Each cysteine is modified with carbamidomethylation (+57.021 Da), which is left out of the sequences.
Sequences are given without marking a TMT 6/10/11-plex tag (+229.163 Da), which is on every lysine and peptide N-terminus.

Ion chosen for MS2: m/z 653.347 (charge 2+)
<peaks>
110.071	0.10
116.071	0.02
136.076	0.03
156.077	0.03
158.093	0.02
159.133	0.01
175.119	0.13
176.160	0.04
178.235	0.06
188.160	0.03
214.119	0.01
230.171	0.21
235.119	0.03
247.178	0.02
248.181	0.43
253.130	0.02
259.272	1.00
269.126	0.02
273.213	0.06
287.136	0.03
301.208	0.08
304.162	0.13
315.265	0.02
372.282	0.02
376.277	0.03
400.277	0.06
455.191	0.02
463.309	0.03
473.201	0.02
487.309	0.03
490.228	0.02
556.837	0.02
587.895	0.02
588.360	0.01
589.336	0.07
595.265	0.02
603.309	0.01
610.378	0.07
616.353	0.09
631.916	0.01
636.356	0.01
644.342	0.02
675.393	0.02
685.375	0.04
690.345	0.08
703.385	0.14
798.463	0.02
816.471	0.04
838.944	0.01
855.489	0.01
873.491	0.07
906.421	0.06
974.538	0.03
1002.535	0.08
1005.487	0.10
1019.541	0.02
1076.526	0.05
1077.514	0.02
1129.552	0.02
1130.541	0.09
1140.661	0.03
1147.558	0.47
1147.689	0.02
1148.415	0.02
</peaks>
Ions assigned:
175.119  y1 +R
304.162  y2 +E
490.228  y4 +GE
603.309  y5 +L
690.345  y6 +S
906.421  y8 +SE
1005.487  y9 +V
301.208  b1 +A
400.277  b2 +V
487.309  b3 +S
616.353  b4 +E
703.385  b5 +S
816.471  b6 +L
873.491  b7 +G
1002.535  b8 +E
158.093  y1-NH3
287.136  y2-NH3
473.201  y4-NH3
685.375  b5-H2O
798.463  b6-H2O
273.213  a1
372.282  a2
588.360  a4
675.393  a5
974.538  a8
644.342  precursor-H2O 2+
230.171  cleaved tag
Match: AVSESLGEER - very high, 99%
Modifications: only the fixed ones
Monoisotopic mass: 1304.6775 Da
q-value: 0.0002
Precursor neutral mass: 1304.679 Da
Order not fixed by the main ion series: none

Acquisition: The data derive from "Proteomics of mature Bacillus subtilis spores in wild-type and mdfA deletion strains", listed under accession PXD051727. Organism: Bacillus subtilis PY79. Experimental condition: strain: PY79; material: mature spores; extract: high pH reversed-phase peptide fraction; fraction: 8. Proteins were cut into peptides with trypsin. The instrument in this experiment was Orbitrap Fusion.